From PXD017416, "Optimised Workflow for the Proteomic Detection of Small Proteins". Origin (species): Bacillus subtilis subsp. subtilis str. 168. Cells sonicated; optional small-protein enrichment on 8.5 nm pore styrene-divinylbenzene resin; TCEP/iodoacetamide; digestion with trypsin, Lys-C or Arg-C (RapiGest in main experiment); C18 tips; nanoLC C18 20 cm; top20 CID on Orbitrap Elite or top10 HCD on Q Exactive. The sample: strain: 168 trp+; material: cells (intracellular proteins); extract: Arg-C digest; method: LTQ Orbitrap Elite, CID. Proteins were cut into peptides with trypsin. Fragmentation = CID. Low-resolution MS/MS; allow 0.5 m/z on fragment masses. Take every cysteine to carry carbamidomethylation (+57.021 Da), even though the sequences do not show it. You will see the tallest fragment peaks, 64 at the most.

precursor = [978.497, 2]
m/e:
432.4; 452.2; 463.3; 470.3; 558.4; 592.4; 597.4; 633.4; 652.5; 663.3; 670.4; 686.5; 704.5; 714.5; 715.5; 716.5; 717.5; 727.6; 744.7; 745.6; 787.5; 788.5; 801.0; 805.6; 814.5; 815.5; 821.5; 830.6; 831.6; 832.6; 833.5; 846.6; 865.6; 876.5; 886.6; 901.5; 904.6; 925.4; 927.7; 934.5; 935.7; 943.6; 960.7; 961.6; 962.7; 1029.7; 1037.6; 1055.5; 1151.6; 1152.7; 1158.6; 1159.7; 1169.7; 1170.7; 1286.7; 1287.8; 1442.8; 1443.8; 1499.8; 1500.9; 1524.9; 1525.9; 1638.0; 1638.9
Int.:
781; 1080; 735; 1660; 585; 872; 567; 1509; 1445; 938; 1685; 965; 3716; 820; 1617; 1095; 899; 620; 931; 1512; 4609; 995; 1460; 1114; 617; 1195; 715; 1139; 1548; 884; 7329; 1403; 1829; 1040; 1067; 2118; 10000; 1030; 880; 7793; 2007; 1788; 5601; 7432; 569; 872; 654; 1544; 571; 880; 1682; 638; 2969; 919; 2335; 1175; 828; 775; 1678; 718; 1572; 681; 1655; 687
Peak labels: 432.4: y(4) | 787.5: y(7) +PEE | 901.5: y(8) +N | 1029.7: y(9) +Q | 1158.6: y(10) +E | 1286.7: y(11) +Q | 1442.8: y(13) +GV | 1499.8: y(14) +G | 801.0: y(15)++ +T | 865.6: y(16)++ +E | 670.4: b(7) | 927.7: b(9) +QE | 1055.5: b(10) +Q | 1169.7: b(11) +N | 1524.9: b(14) +PEE | 1638.0: b(15) +L | 652.5: b(7)-H2O | 1037.6: b(10)-H2O | 1151.6: b(11)-H2O | 1152.7: b(11)-NH3 | 788.5: y(7) isotope | 1159.7: y(10) isotope | 1170.7: b(11) isotope | 1287.8: y(11) isotope | 1443.8: y(13) isotope | 1500.9: y(14) isotope | 1525.9: b(14) isotope | 1638.9: b(15) isotope
Leading candidate: LIETGGVQEQNPEELKTA, 0.99
Modifications: none | Monoisotopic mass: 1954.9848 Da | Share of listed intensity explained: 34% | Cleavages seen: 11 of 17 | Protein match: Lipoamide acyltransferase component of branched-chain alpha-keto acid dehydrogenase complex (bfmBB, P37942) | Location: 152-169 | Protein's organism: Bacillus subtilis | Residues whose order the peaks leave open: G6-V7, P12-E14, K16-A18